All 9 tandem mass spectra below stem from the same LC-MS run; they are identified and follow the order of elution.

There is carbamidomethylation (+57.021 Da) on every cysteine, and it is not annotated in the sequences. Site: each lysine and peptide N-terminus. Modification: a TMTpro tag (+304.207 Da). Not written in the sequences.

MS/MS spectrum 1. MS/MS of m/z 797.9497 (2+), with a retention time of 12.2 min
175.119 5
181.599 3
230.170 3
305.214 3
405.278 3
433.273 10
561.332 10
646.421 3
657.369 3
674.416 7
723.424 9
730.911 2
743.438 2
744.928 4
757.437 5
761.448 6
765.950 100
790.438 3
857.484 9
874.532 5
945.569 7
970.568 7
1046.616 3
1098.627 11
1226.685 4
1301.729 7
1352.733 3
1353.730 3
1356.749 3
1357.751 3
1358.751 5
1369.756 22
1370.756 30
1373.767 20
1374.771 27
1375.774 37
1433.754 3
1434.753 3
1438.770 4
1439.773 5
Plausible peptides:
1. QQISLATQM(+15.99)VR - 0.99
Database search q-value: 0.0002
Marked peaks: 765.950: precursor-CH4SO 2+, 1098.627: y10-CH4SO, 433.273: b1, 561.332: b2, 857.484: y8-CH4SO, 674.416: b3, 945.569: b6, 970.568: y9-CH4SO, 761.448: b4, 175.119: y1, 874.532: b5, 1046.616: b7, 405.278: a1, 305.214: intact tag, 646.421: a3, 657.369: y6-CH4SO, 743.438: b4-H2O

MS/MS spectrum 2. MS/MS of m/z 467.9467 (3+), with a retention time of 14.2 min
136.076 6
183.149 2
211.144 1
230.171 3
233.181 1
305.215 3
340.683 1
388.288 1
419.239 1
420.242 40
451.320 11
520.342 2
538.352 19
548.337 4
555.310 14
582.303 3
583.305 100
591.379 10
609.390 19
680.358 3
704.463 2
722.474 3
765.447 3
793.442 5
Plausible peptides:
1. DYPLASK - 0.99
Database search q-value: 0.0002
Marked peaks: 583.305: b2, 420.242: b1, 538.352: y2, 609.390: y3, 555.310: a2, 451.320: y1, 591.379: y3-H2O, 136.076: Y immonium, 793.442: b4, 305.215: intact tag, 722.474: y4, 765.447: a4, 680.358: b3, 183.149: internal PL-CO, 704.463: y4-H2O, 520.342: y2-H2O, 211.144: internal PL

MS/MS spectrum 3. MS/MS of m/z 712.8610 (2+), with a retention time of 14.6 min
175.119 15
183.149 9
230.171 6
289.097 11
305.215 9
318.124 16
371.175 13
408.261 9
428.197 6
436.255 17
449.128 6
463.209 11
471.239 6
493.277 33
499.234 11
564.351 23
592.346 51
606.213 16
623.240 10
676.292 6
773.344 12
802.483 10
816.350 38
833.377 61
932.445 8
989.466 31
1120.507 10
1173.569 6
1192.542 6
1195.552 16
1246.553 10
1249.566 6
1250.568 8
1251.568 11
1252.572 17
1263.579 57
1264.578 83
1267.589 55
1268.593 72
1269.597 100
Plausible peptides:
1. MGVPICGACR - 0.99
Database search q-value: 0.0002
Marked peaks: 833.377: y7, 592.346: b3, 816.350: y7-NH3, 493.277: b2, 989.466: y9, 564.351: a3, 436.255: b1, 318.124: y2-NH3, 606.213: y5-NH3, 175.119: y1, 371.175: internal PIC, 463.209: y4, 289.097: internal CGA, 499.234: internal PICGA, 623.240: y5, 802.483: b5, 408.261: a1, 305.215: intact tag, 932.445: y8, 428.197: internal PICG, 449.128: internal CGAC

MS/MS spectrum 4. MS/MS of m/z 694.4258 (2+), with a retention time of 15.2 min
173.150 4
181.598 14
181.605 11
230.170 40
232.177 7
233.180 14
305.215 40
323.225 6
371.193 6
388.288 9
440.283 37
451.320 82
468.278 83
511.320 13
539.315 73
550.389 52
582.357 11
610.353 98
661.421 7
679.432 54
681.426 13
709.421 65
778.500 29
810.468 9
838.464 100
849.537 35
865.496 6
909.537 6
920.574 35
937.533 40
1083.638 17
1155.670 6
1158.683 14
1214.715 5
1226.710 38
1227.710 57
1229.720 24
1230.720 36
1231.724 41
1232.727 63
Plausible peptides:
1. YAAVEVK - 0.98
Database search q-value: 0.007
Marked peaks: 838.464: b5, 610.353: b3, 468.278: b1, 451.320: y1, 539.315: b2, 709.421: b4, 679.432: y3, 550.389: y2, 937.533: b6, 305.215: intact tag, 440.283: a1, 920.574: y6, 849.537: y5, 778.500: y4, 511.320: a2, 681.426: a4, 582.357: a3, 810.468: a5, 661.421: y3-H2O, 909.537: a6, 371.193: internal AAVE

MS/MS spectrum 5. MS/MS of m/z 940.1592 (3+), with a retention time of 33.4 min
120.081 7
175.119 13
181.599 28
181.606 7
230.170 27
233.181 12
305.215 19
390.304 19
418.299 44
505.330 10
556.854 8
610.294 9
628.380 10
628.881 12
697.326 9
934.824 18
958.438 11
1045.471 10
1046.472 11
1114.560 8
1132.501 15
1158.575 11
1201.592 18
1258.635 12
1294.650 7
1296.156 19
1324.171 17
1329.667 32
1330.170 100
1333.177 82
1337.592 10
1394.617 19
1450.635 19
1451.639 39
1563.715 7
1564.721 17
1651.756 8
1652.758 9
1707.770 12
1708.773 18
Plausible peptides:
1. ISSSKGSLGGGFSSGGFSGGSFSR - 0.90
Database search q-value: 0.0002
Marked peaks: 418.299: b1, 390.304: a1, 305.215: intact tag, 1450.635: y16, 1708.773: y19 isotope, 1132.501: y12, 175.119: y1, 1707.770: y19, 628.881: b7 2+ isotope, 1046.472: y11 isotope, 958.438: y10, 505.330: b2, 628.380: b7 2+, 1045.471: y11, 697.326: y7, 610.294: y6, 120.081: F immonium, 1563.715: y17

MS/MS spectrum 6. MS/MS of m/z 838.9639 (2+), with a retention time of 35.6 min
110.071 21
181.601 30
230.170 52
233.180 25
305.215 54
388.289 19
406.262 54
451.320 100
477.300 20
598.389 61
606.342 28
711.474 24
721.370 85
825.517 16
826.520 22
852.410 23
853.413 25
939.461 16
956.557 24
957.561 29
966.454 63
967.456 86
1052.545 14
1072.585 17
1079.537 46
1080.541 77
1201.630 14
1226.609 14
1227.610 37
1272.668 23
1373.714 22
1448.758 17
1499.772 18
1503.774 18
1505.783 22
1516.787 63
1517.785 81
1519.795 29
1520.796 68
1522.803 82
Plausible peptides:
1. TAEDMNLFK - 0.99
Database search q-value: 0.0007
Marked peaks: 451.320: y1, 721.370: b4, 966.454: b6, 598.389: y2, 305.215: intact tag, 406.262: b1, 1079.537: b7, 957.561: y5 isotope, 606.342: b3, 853.413: b5 isotope, 711.474: y3, 956.557: y5, 852.410: b5, 477.300: b2, 825.517: y4, 1226.609: b8

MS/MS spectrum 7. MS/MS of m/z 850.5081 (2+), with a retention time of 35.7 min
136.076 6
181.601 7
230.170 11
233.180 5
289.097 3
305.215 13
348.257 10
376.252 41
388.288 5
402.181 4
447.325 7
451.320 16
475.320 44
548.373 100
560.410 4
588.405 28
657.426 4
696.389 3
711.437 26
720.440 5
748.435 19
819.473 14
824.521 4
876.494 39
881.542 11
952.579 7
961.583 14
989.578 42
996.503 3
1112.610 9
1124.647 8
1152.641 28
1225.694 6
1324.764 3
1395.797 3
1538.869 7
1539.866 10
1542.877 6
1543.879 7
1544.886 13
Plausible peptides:
1. AVICAGLYPK - 0.99
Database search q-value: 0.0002
Marked peaks: 548.373: y2, 475.320: b2, 989.578: b7, 376.252: b1, 876.494: b6, 1152.641: b8, 588.405: b3, 711.437: y3, 748.435: b4, 451.320: y1, 961.583: a7, 819.473: b5, 305.215: intact tag, 881.542: y5, 348.257: a1, 1112.610: y7, 1124.647: a8, 447.325: a2, 952.579: y6, 1225.694: y8, 136.076: Y immonium, 720.440: a4, 560.410: a3, 402.181: internal ICAG, 824.521: y4, 1324.764: y9, 289.097: internal CAG

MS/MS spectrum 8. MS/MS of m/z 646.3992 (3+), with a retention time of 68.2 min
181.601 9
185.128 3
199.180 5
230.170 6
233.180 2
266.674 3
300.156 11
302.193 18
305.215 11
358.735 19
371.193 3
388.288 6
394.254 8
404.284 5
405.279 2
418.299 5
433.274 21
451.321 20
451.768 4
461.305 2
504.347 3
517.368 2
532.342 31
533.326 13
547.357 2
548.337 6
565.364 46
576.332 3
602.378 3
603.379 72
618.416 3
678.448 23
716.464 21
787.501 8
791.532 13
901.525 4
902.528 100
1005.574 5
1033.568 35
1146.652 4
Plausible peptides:
1. QVALADMILINK - 0.99
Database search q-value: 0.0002
Marked peaks: 902.528: b6, 603.379: b3, 565.364: y2, 1033.568: b7, 532.342: b2, 678.448: y3, 716.464: b4, 433.274: b1, 451.321: y1, 791.532: y4, 305.215: intact tag, 300.156: internal LAD, 787.501: b5, 548.337: y2-NH3, 1005.574: a7, 1146.652: b8, 185.128: internal AL, 371.193: internal ALAD, 504.347: a2, 405.279: a1, 547.357: y2-H2O

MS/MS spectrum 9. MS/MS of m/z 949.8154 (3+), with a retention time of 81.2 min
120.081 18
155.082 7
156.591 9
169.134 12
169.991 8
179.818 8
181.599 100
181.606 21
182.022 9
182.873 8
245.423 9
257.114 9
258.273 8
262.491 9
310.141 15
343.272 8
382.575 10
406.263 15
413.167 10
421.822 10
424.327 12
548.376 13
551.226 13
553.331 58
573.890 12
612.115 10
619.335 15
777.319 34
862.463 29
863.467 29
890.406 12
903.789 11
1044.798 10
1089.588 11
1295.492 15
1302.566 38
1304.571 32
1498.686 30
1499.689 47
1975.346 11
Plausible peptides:
1. TFPPDLNFLPVPGEELPEECSR - 0.90
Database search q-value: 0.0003
Marked peaks: 553.331: b2, 1499.689: y13 isotope, 1302.566: y11, 777.319: y6, 1498.686: y13, 863.467: b5 isotope, 862.463: b5, 120.081: F immonium, 310.141: internal PPD, 406.263: b1, 551.226: y4, 890.406: y7, 1089.588: b7, 413.167: internal PGEE

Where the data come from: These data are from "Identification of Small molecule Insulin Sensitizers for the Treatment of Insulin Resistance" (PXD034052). The sample was taken from Mus musculus. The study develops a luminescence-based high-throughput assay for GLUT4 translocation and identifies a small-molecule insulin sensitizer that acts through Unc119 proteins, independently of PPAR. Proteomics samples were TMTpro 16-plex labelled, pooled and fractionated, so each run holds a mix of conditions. Experimental condition: multiplex: pooled TMTpro-16plex channels of mixed experimental conditions. Peptides were produced with trypsin as the protease. Precursors were fragmented using HCD; instrument: Orbitrap Eclipse.